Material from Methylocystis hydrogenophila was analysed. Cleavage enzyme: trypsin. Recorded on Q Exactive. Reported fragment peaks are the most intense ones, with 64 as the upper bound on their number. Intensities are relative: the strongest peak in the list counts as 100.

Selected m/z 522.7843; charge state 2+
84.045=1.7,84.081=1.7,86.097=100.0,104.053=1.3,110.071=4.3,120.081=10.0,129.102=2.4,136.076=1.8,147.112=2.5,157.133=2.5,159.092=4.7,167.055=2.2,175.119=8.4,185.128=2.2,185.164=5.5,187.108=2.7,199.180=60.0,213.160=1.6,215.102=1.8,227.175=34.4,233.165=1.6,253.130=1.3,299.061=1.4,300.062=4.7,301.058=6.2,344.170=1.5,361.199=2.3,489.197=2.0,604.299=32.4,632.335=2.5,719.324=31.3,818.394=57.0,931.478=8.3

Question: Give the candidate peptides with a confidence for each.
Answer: LLVDGWWR (confidence 0.99)

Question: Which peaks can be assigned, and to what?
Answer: [(86.097, "imm. L/I"), (159.092, "imm. W"), (175.119, "y1"), (185.164, "internal LV-CO"), (187.108, "internal VD-CO"), (199.180, "a2"), (213.160, "internal LV"), (215.102, "internal VD"), (227.175, "b2"), (344.170, "y2-NH3"), (361.199, "y2"), (604.299, "y4"), (719.324, "y5"), (818.394, "y6"), (931.478, "y7")]

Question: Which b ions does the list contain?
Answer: b2.

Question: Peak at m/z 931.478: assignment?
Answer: m/z: 931.478 | Ion: y7 | Description: the last 7 residues (LVDGWWR), charge 1+

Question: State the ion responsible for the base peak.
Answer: m/z 86.097 is due to imm. L/I, that is, the immonium ion of leucine or isoleucine.

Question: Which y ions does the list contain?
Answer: y1, y2, y4, y5, y6 and y7.